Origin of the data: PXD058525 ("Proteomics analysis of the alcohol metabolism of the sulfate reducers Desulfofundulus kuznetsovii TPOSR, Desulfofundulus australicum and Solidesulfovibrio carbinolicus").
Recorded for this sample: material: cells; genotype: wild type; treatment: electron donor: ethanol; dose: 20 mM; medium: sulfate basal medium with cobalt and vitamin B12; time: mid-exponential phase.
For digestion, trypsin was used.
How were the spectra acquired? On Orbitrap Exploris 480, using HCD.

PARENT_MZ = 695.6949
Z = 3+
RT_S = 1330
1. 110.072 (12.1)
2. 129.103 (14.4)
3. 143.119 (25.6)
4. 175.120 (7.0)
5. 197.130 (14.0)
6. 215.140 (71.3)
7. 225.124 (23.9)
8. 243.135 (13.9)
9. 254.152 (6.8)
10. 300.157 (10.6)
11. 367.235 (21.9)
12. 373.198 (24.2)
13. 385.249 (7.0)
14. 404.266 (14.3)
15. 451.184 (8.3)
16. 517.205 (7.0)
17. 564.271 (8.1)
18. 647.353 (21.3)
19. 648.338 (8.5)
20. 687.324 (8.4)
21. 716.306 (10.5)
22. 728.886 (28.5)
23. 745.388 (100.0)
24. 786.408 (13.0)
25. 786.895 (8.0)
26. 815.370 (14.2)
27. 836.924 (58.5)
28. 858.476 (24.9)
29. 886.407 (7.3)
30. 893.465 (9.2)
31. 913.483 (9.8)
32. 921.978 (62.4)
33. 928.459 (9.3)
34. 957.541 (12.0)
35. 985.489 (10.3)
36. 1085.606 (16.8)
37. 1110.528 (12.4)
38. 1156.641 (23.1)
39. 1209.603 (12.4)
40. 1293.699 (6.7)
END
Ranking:
1) ELGITDYHAQVLPEDKTR | 99%
Formula: C91H145N25O31
Calculated mass: 2084.0538 Da
Precursor mass error: +4.3 ppm
Bonds covered: 14 of 17
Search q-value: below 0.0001
Protein: P-type Zn(2+) transporter (C3Y92_13005, A0A4P6HN86)
Neutral mass: 2084.063 Da
Order taken from the database: E1-L2, E14-D15, K16-T17
Fragment matches:
175.120 → y1
404.266 → y3
648.338 → y5
745.388 → y6
373.198 → y6 2+
858.476 → y7
957.541 → y8
1085.606 → y9
1156.641 → y10
1293.699 → y11
647.353 → y11 2+
728.886 → y12 2+
786.408 → y13 2+
836.924 → y14 2+
893.465 → y15 2+
921.978 → y16 2+
243.135 → b2
300.157 → b3
225.124 → b2-H2O
1110.528 → b10-H2O
1209.603 → b11-H2O
215.140 → a2
385.249 → int. LGIT
517.205 → int. TDYH
110.072 → Imm-H